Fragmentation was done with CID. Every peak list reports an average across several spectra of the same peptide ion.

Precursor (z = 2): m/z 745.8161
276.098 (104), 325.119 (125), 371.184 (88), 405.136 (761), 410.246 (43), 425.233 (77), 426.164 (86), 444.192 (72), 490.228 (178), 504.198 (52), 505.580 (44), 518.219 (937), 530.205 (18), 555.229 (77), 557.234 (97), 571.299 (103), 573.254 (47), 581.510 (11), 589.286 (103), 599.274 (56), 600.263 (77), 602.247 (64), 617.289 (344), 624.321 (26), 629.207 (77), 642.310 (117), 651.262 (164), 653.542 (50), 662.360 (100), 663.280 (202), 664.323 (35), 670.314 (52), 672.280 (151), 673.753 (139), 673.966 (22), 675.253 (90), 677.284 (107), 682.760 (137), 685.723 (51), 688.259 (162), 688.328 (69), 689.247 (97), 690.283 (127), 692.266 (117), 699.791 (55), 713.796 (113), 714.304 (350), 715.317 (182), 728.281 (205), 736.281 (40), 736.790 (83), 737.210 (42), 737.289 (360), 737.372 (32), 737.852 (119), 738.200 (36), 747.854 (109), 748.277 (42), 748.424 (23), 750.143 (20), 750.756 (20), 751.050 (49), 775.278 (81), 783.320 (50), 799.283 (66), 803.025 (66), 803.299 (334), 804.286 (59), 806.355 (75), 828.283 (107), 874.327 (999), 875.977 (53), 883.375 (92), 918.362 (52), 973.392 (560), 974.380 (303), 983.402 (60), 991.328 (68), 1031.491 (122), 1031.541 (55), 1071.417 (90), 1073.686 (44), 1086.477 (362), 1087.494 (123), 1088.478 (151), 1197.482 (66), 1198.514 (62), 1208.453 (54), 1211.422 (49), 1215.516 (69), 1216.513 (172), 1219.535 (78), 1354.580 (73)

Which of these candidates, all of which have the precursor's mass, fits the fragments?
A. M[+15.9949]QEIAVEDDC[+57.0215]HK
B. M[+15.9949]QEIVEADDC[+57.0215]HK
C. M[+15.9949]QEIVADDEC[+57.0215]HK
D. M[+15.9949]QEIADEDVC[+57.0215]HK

C, namely M[+15.9949]QEIVADDEC[+57.0215]HK. Totals of matched b and y ions: 11 for A, 10 for B, 15 for C and 9 for D.

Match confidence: secure
Fragment ions: y7 at 874.33, b4 at 518.22, b3 at 405.14, y8 at 973.39, y9 at 1086.48, parent-NH3++ at 737.29, b5 at 617.29, y6 at 803.30, y8 13C at 974.38, y11-H2O++ at 663.28, a4 at 490.23, y5 at 688.26, y11++ at 672.28, y9 13C at 1087.49, b2 at 276.10, a5 at 589.29, internal QEI at 371.18, parent-H2O++ at 736.79, y4-H2O at 555.23, b5-NH3 at 600.26, y3 at 444.19, y10 at 1215.52, b6 at 688.33, y10-H2O at 1197.48, y10-NH3 at 1198.51, b5-H2O at 599.27, b6-H2O at 670.31, b8 at 918.36, y4 at 573.25, b6-CH4SO at 624.32